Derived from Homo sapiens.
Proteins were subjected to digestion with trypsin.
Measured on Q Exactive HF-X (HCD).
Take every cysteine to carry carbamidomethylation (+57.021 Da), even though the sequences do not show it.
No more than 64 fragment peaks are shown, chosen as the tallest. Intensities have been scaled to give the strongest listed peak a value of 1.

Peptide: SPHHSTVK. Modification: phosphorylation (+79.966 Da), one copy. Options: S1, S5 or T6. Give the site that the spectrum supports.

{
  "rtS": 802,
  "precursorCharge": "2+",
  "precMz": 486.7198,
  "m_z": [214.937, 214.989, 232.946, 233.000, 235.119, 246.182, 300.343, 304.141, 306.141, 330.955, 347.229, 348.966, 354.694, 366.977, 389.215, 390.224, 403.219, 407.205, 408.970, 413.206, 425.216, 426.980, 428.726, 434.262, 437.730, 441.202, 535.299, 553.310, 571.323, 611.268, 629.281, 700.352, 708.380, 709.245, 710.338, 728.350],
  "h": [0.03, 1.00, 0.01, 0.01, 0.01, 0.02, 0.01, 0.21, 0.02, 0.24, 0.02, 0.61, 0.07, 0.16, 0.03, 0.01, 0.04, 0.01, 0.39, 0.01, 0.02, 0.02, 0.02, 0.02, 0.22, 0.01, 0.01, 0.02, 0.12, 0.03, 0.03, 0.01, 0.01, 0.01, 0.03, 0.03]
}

Placement on S1 fits y6 2+ at 354.694, y7 2+ at 403.219 and y5 at 571.323; placement on S5 does not. The signal assigned to y6 2+ at 354.694, y7 2+ at 403.219 and y5 at 571.323 is compatible with S1 and not with T6. Site assignment: S1 (S(+79.97)PHHSTVK).

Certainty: 99%
Matched peaks: 246.182 = y2; 304.141 = b3-H3PO4; 347.229 = y3; 354.694 = y6 2+; 403.219 = y7 2+; 425.216 = int. HSTV; 434.262 = y4; 437.730 = parent-H3PO4 2+; 441.202 = b4-H3PO4; 553.310 = y5-H2O; 571.323 = y5; 629.281 = b6-H3PO4; 708.380 = y6; 709.245 = b6-H2O; 728.350 = b7-H3PO4